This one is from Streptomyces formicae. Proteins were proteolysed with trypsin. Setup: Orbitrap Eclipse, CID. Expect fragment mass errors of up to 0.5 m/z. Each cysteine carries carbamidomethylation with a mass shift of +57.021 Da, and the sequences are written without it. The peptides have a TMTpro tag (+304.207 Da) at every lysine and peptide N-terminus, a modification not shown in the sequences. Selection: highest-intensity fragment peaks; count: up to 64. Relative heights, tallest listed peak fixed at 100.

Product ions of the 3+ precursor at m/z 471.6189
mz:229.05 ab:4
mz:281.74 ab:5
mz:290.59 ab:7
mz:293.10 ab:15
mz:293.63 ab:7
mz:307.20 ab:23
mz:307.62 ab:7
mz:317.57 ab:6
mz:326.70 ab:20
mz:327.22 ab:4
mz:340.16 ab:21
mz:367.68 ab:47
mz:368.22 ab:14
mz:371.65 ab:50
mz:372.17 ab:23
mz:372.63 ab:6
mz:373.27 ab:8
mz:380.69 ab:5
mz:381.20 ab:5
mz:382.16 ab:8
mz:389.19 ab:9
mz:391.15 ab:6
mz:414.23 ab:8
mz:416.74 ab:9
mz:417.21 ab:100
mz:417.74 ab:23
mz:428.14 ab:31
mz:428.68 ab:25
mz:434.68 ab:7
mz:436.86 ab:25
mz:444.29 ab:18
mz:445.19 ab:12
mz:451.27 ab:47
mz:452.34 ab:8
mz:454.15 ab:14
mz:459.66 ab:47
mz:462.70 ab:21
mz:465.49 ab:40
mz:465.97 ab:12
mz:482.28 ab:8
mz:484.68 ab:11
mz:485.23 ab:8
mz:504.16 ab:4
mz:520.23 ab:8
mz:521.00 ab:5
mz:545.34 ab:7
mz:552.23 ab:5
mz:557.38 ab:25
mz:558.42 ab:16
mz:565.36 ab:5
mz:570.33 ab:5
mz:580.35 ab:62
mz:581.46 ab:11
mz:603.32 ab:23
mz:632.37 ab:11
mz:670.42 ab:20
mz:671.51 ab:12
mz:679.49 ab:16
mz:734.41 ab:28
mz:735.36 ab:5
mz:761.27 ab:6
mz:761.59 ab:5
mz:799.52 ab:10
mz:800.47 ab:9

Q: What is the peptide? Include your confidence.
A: AQVMVEK, 95%

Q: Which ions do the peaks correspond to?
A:
340.16: y3++
367.68: b4++
417.21: b5++
451.27: y1
452.34: y1 M+1
580.35: y2
581.46: y2 M+1
603.32: b3
679.49: y3
734.41: b4
735.36: b4 M+1

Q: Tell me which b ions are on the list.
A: b3, b4 and b5.